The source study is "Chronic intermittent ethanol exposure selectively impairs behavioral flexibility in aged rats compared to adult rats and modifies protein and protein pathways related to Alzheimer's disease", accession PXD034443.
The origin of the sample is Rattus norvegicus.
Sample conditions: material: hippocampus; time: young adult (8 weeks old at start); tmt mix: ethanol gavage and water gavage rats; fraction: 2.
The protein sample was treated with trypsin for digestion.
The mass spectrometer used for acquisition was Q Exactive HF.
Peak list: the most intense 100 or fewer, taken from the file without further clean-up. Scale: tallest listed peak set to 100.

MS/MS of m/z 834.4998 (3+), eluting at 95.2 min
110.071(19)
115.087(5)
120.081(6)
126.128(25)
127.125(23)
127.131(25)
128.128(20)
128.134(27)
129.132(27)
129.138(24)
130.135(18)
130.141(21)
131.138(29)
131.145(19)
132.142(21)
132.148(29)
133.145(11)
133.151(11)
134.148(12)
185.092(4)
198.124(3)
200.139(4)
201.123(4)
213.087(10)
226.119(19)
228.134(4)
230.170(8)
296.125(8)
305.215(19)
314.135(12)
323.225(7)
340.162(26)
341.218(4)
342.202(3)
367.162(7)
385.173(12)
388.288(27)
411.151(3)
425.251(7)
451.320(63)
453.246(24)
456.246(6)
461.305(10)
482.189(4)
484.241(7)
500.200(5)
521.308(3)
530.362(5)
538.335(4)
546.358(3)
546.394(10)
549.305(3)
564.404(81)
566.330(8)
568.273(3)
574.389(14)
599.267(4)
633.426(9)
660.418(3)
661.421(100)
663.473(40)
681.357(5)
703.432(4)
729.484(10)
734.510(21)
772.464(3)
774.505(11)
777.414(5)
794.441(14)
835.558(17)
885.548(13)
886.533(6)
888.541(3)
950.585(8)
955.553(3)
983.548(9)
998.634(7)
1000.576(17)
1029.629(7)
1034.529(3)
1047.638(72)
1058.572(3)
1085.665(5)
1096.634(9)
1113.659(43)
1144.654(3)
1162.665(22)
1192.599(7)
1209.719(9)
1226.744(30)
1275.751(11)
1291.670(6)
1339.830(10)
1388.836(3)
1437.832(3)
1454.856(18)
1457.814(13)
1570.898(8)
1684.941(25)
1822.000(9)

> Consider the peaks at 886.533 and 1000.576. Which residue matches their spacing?
Subtraction gives 114.043, which matches the residue mass of asparagine (N) (114.043).

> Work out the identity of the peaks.
451.320,y1
564.404,y2
663.473,y3
734.510,y4
950.585,y6
1047.638,y7
1162.665,y8
1275.751,y9
1388.836,y10
661.421,b3
886.533,b5
1000.576,b6
1113.659,b7
1226.744,b8
1339.830,b9
1454.856,b10
546.394,y2-H2O
1029.629,y7-H2O
1144.654,y8-H2O
983.548,b6-NH3
1096.634,b7-NH3
1209.719,b8-NH3
1437.832,b10-NH3
1822.000,b14-NH3
201.123,a2
633.426,a3
1085.665,a7
185.092,internal DP-CO
198.124,internal PQ-CO
200.139,internal NL-CO
213.087,internal DP
226.119,internal PQ
228.134,internal NL
296.125,internal PDT-H2O
314.135,internal PDT
340.162,internal PQN
341.218,internal NLL
342.202,internal LLD
385.173,internal PDTA
453.246,internal PQNL
484.241,internal PDTAV
530.362,internal K(+304.21)P
566.330,internal PQNLL
772.464,internal K(+304.21)PQN
305.215,whole tag
126.128,tag reporter
127.125,tag reporter
127.131,tag reporter
128.128,tag reporter
128.134,tag reporter
129.132,tag reporter
129.138,tag reporter
130.135,tag reporter
130.141,tag reporter
131.138,tag reporter
131.145,tag reporter
132.142,tag reporter
132.148,tag reporter
133.145,tag reporter
133.151,tag reporter
134.148,tag reporter

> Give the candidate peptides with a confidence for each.
#1 DIK(+304.21)PQNLLLDPDTAVLK(+304.21) [firm]

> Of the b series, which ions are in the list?
b3, b5, b6, b7, b8, b9 and b10.

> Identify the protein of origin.
Glycogen synthase kinase-3 beta (Gsk3b, P18266), residues 181 to 197.

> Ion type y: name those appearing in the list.
y1, y2, y3, y4, y6, y7, y8, y9 and y10.

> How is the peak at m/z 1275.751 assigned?
Peak at m/z 1275.751, assigned y9: the last 9 residues (LDPDTAVLK), charge 1+.